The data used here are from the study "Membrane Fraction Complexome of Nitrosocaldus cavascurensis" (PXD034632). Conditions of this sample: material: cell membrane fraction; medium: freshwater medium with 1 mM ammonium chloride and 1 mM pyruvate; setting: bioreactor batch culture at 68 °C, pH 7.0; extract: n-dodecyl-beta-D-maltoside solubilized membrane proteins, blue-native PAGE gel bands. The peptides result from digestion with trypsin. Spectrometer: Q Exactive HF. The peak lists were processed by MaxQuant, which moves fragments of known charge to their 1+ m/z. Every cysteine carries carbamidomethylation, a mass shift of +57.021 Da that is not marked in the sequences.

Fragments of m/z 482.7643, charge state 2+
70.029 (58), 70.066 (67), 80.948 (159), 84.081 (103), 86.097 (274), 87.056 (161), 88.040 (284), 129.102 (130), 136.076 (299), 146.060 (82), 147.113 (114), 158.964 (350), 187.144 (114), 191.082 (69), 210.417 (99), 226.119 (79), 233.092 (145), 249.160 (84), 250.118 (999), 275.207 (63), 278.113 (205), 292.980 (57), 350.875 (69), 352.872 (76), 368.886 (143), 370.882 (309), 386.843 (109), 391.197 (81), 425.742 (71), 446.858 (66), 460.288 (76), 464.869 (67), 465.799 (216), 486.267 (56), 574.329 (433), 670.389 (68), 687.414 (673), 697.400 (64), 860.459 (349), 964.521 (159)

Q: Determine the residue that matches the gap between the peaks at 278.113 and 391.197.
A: Observed 113.084, residue mass 113.084, matched to leucine or isoleucine (L/I).

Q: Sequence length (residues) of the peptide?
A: Length: 8 residues.

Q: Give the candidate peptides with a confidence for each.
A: NYLNANKK
Confidence: 99%

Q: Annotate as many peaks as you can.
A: immonium K-17 (84.081), immonium L/I (86.097), a1 (87.056), y1-18 (129.102), immonium Y (136.076), y1 (147.113), a2 (250.118), y2 (275.207), b2 (278.113), b3 (391.197), y7^2 (425.742), y4 (460.288), y5 (574.329), y6-17 (670.389), y6 (687.414), precursor (964.521)